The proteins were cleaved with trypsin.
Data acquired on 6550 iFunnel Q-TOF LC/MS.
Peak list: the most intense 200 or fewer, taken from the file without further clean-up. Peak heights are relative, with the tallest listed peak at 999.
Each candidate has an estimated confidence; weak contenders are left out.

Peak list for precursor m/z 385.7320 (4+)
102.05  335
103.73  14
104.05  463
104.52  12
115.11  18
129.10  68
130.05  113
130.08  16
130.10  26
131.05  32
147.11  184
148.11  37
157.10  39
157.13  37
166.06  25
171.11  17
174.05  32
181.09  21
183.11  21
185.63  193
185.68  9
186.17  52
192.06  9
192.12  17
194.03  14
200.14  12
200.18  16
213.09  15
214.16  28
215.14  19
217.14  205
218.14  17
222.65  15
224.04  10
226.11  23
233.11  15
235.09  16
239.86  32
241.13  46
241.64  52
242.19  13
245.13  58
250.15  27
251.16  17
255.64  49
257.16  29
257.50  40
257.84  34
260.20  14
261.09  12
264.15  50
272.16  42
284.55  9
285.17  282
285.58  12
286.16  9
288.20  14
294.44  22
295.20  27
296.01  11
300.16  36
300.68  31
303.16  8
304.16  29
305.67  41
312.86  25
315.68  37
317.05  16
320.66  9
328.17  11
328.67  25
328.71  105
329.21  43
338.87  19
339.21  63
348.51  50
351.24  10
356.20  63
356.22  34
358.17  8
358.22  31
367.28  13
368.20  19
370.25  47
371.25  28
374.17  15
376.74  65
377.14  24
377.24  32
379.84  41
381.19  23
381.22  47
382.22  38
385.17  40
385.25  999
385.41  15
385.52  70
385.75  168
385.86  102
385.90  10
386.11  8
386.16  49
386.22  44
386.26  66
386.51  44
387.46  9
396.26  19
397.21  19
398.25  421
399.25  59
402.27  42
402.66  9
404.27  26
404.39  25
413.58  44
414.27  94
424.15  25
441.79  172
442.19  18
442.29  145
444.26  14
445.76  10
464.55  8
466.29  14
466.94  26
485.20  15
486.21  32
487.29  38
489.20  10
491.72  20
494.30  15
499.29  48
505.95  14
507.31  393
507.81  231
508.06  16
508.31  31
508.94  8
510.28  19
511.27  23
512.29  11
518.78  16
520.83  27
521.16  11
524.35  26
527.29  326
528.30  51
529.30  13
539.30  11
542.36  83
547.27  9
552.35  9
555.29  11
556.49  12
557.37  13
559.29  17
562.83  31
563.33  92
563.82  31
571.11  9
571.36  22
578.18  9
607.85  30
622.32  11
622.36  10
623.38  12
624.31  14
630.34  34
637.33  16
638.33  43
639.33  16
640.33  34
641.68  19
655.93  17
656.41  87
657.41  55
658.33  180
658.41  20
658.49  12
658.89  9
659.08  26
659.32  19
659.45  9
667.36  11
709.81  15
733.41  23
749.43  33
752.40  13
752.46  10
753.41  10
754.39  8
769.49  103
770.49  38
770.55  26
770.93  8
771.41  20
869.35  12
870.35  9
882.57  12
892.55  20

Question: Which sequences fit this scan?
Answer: RQLEMILNKPGLK [near certain, 99%]

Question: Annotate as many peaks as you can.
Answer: 147.11 [y1], 260.20 [y2], 414.27 [y4], 542.36 [y5], 656.41 [y6], 328.71 [y6++], 769.49 [y7], 257.16 [y7+++], 882.57 [y8], 441.79 [y8++], 507.31 [y9++], 285.17 [b2], 398.25 [b3], 527.29 [b4], 264.15 [b4++], 658.33 [b5], 771.41 [b6], 563.82 [b9++], 129.10 [y1-H2O], 242.19 [y2-H2O], 396.26 [y4-H2O], 752.46 [y7-NH3], 376.74 [y7-NH3++], 562.83 [y10-H2O++], 563.33 [y10-NH3++], 381.22 [b3-NH3], 510.28 [b4-NH3], 255.64 [b4-NH3++], 640.33 [b5-H2O], 320.66 [b5-H2O++], 754.39 [b6-NH3], 370.25 [a3], 499.29 [a4], 630.34 [a5], 171.11 [internal GL], 217.14 [internal MI-CO], 245.13 [internal MI], 261.09 [internal EM], 356.22 [internal LNK], 374.17 [internal LEM], 102.05 [Imm-E], 104.05 [Imm-M], 218.14 [internal MI-CO 13C], 329.21 [y6++ 13C], 377.24 [y7-NH3++ 13C], 399.25 [b3 13C], 507.81 [y9++ 13C], 508.31 [y9++ 13C2], 528.30 [b4 13C], 657.41 [y6 13C], 658.41 [y6 13C2], 770.49 [y7 13C]

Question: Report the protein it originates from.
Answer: Aldo-keto reductase family 1 member C1 (AKR1C1, Q04828), residues 171 to 183; number of other genes with the same peptide: 2.

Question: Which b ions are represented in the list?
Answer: b2, b3, b4, b5, b6 and b9.

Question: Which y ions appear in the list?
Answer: y1, y2, y4, y5, y6, y7, y8 and y9.

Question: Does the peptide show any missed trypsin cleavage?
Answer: 1, namely after R1.